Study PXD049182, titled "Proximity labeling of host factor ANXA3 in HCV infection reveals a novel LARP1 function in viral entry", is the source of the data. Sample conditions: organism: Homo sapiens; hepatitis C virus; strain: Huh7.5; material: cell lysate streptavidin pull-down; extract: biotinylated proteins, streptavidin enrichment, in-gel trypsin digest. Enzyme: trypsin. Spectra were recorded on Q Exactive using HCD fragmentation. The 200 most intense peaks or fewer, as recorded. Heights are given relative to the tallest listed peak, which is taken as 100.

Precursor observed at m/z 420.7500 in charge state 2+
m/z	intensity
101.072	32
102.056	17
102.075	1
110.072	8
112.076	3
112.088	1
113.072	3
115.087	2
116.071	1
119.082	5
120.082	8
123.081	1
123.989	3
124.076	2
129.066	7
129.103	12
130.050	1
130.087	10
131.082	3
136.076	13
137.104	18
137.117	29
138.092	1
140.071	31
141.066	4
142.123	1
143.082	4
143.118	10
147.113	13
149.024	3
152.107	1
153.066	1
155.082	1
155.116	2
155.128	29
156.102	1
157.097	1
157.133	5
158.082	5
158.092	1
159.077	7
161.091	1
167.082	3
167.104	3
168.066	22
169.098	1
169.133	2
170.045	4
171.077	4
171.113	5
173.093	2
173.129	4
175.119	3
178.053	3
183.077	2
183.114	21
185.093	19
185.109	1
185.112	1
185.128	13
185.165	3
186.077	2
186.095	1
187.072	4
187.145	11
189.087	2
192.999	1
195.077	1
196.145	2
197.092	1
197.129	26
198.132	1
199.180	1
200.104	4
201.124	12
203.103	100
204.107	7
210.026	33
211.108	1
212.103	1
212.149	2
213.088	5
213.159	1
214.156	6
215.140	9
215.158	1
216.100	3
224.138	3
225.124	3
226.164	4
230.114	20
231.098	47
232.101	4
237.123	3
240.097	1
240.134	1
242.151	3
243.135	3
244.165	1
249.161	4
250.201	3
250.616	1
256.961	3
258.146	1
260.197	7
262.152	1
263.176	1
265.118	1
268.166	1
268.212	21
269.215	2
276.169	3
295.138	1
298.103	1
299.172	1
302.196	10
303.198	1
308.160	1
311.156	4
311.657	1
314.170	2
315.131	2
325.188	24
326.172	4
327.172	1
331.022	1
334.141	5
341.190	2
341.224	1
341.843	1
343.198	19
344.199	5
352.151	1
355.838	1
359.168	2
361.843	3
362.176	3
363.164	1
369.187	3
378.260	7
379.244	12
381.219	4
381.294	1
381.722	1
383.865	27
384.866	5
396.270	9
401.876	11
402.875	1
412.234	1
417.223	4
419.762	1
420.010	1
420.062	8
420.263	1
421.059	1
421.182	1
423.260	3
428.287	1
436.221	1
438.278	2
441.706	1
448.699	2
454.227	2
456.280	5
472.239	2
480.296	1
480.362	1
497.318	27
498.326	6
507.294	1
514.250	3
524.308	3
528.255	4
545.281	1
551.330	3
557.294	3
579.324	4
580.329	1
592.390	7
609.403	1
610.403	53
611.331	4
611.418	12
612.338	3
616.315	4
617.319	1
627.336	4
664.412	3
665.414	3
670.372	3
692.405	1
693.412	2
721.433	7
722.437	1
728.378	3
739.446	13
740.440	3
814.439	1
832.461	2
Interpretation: TELTQIK[+8.0142]
Match confidence: confident
Other candidates: -
Precursor mass error: +1.3 ppm | Matched intensity: 42% | Bonds covered: 6 of 6 | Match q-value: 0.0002 | From protein: RNA-binding protein Raly (RALY, Q9UKM9)
Fragment annotation: a2 at 203.103; y5 at 610.403; b2 at 231.098; immonium Q at 101.072; y1-H2O at 137.117; y1 at 155.128; y4 at 497.318; internal LTQ-H2O at 325.188; y2 at 268.212; internal LTQ at 343.198; immonium E at 102.056; y6 at 739.446; y3-NH3 at 379.244; y3 at 396.270; a2 isotope at 204.107; y5-H2O at 592.390; y3-H2O at 378.260; y6-H2O at 721.433; y4 isotope at 498.326; internal LTQI at 456.280; b2-H2O at 213.088; internal LTQ isotope at 344.199; b2 isotope at 232.101; b3-H2O at 326.172; y4 2+ at 249.161; y2-H2O at 250.201; y2 isotope at 269.215; internal ELTQ at 472.239; precursor-NH3 2+ at 412.234; y6-H2O isotope at 722.437; y4-NH3 at 480.296; immonium Q isotope at 102.075